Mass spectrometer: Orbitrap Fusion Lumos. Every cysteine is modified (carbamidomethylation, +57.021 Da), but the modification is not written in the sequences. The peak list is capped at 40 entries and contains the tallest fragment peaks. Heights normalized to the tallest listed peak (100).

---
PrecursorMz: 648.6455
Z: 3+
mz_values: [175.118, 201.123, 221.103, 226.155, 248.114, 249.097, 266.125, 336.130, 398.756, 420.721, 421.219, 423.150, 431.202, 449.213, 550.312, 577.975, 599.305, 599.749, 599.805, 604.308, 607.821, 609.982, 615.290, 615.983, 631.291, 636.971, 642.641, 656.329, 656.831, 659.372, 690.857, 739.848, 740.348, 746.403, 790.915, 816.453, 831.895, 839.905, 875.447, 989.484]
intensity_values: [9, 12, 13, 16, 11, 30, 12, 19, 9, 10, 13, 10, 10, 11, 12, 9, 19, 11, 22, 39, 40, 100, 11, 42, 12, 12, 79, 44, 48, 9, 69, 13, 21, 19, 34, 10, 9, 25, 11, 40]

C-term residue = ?
Arginine, i.e. R.

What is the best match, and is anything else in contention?
QHSLPS[+79.9663]PKNESEILER, 99%

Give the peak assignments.
p-H2O³⁺ 642.641, y12-H3PO4²⁺ 690.857, p-H3PO4³⁺ 615.983, y8 989.484, y10²⁺ 607.821, y14-H3PO4²⁺ 790.915, b2-NH3 249.097, y14²⁺ 839.905, y10-NH3²⁺ 13C 599.805, y12²⁺ 13C 740.348, y6 746.403, b3-NH3 336.130, y10-NH3²⁺ 599.305, PK internal 226.155, y12²⁺ 739.848, b2 266.125, SL internal 201.123, y7 875.447, b4-NH3 449.213, b2-H2O 248.114, y1 175.118, y5 659.372

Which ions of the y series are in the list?
y1, y5, y6, y7, y8, y10, y12 and y14.

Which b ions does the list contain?
b2.

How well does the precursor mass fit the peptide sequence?
Taking 648.6456 as the calculated m/z, the error equals -0.2 ppm.

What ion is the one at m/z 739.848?
The ion y12²⁺ gives the peak at m/z 739.848; it corresponds to the last 12 residues (PSPKNESEILER), charge 2+.